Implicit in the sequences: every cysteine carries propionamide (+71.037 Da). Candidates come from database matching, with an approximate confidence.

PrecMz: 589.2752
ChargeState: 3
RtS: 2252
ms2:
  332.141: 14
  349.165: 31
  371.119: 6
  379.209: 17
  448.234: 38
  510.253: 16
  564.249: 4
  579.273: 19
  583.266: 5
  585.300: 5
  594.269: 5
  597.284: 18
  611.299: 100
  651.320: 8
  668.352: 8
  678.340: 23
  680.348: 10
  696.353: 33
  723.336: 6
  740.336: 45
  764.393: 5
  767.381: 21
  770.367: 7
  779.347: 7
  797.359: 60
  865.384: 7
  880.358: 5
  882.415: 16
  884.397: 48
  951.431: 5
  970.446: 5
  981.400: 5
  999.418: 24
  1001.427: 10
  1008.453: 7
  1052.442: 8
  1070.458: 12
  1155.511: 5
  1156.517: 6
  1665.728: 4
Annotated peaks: y2-NH3 = 332.141 | y2 = 349.165 | b3 = 379.209 | y3 = 448.234 | b4 = 510.253 | b5-H2O = 579.273 | p-H2O^3+ = 583.266 | y4-NH3 = 594.269 | b5 = 597.284 | y4 = 611.299 | a6 = 668.352 | b6-H2O = 678.340 | b6 = 696.353 | y5 = 740.336 | b7 = 767.381 | y6-H2O = 779.347 | y6 = 797.359 | b8-NH3 = 865.384 | b8 = 882.415 | y7 = 884.397 | b9-H2O = 951.431 | y8-H2O = 981.400 | y8 = 999.418 | b10-H2O = 1008.453 | y9-H2O = 1052.442 | y9 = 1070.458 | b11 = 1155.511 | b11 isotope = 1156.517
Top hit: LHQMSVADSGEYVCR
Match probability: 98%
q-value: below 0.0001; From protein: Basement membrane-specific heparan sulfate proteoglycan core protein (HSPG2, P98160); Protein positions: 2683-2697; Neutral mass: 1764.804 Da; Stretches of unproven order: L1-Q3, C14-R15

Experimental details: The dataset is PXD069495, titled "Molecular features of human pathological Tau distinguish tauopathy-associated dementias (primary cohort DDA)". Species: Homo sapiens. Pathological Tau was isolated from post-mortem brains of people with different tauopathies (Alzheimer disease, familial AD, chronic traumatic encephalopathy, corticobasal degeneration, Pick's disease, progressive supranuclear palsy, dementia with Lewy bodies) and healthy controls to map disease-specific post-translational modifications. This subset holds data-dependent acquisition runs of sarkosyl-insoluble Tau fractions from Alzheimer disease and chronic traumatic encephalopathy cases. Recorded for this sample: material: cerebral cortex; clinical group: Alzheimer disease; extract: sarkosyl-insoluble fraction. Protein cleavage by trypsin. The mass spectrometer used for acquisition was timsTOF Pro.